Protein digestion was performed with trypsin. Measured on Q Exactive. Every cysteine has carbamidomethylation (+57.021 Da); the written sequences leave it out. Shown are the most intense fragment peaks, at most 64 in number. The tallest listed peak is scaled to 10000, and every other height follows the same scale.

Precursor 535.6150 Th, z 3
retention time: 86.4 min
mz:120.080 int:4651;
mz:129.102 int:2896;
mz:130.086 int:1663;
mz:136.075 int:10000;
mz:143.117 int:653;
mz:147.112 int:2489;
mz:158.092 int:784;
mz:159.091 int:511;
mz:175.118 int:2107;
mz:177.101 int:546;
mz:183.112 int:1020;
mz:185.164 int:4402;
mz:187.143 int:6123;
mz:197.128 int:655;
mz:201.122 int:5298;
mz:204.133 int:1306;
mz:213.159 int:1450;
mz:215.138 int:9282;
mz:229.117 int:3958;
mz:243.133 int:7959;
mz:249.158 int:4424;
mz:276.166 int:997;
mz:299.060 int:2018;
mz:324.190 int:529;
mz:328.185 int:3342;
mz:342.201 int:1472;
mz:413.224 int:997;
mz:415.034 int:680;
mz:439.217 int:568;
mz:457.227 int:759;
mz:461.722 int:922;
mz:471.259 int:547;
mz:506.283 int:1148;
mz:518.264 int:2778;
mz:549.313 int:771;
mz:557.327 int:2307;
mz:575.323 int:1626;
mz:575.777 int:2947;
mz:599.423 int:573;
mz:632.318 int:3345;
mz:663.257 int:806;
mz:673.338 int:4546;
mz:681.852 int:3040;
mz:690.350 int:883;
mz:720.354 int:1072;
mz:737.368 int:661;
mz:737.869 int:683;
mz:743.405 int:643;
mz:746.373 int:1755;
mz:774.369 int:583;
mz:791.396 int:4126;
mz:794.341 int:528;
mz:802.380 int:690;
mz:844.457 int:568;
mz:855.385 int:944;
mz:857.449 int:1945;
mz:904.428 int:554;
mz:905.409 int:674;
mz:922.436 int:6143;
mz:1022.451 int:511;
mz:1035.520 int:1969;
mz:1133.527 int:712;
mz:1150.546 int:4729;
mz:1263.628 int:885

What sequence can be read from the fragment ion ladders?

The uncharged mass of the precursor at m/z 535.6150 (3+) is 1603.823 Da.

Starting from water plus a proton (19.018), the y series reads from the C-terminus:
y1 147.112: +128.094 = K
y2 204.133: +57.021 = G
y(n) 575.323: +371.190 = an open gap
y(n) 690.350: +115.027 = D
y(n) 791.396: +101.046 = T
y(n) 922.436: +131.040 = M
y(n) 1035.520: +113.084 = L/I
y(n) 1150.546: +115.026 = D
y(n) 1263.628: +113.082 = L/I
MH+ minus the last y ion: 341.20 = an open gap

b-ion series, N-terminus onward, starting at 1.007 (a proton):
b2 243.133: +242.126 = a gap (could be E + L/I, or K + N, in either order)
b3 342.201: +99.068 = V

From these steps alone: [242.126]VLDLMTD[371.190]GK. Any L could be I.

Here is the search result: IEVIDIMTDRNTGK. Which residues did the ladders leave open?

242.126: IE, 242.127 by calculation
371.190: RNT, 371.192 by calculation
The peptide's calculated mass is 1603.824 Da.

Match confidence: 99%
Peak identities:
129.102 y1-H2O
130.086 y1-NH3
147.112 y1
185.164 internal VI-CO
201.122 internal EV-CO
204.133 y2
213.159 internal VI
215.138 a2
229.117 internal EV
243.133 b2
324.190 b3-H2O
328.185 internal VID
342.201 b3
457.227 internal EVID
461.722 y8++
518.264 y9++
575.323 y5
575.777 y10++
632.318 y11++
673.338 y12-NH3++
681.852 y12++
690.350 y6
737.368 y13-H2O++
737.869 y13-H2O++ M+1
746.373 y13++
774.369 y7-NH3
791.396 y7
904.428 y8-H2O
905.409 y8-NH3
922.436 y8
1035.520 y9
1133.527 y10-NH3
1150.546 y10
1263.628 y11